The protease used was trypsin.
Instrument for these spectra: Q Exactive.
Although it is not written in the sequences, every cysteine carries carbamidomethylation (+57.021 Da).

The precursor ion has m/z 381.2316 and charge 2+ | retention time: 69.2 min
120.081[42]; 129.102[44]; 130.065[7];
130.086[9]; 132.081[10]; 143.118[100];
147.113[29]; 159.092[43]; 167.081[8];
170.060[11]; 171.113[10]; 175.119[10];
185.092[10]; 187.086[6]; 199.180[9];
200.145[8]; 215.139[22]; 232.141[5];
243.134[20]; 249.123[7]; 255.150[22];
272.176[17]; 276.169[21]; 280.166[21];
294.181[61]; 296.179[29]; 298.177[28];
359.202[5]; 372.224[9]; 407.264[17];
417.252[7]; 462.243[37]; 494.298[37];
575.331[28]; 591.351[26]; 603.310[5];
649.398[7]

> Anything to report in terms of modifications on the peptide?
No, nothing to report.

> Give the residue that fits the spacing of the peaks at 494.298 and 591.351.
The match is proline (P): gap 97.053, residue mass 97.053.

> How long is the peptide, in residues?
Its length is 7 residues.

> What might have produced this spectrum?
GLPSLFK
Conf.: very strong

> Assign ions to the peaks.
147.113 is y1; 294.181 is y2; 407.264 is y3; 494.298 is y4; 591.351 is y5; 296.179 is y5²⁺; 171.113 is b2; 129.102 is y1-H2O; 130.086 is y1-NH3; 276.169 is y2-H2O; 143.118 is a2; 372.224 is p-H2O²⁺; 167.081 is internal PS-H2O; 185.092 is internal PS; 280.166 is internal LPS-H2O; 298.177 is internal LPS; 120.081 is Imm-F

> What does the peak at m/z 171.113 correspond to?
The peak at m/z 171.113 belongs to b2, i.e. the first 2 residues (GL), charge 1+.

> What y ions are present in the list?
y1, y2, y3, y4 and y5.

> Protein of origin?
Pistil-specific extensin-like protein (LOC101253344, A0A3Q7F5R2), residues 245 to 251.

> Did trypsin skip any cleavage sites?
No.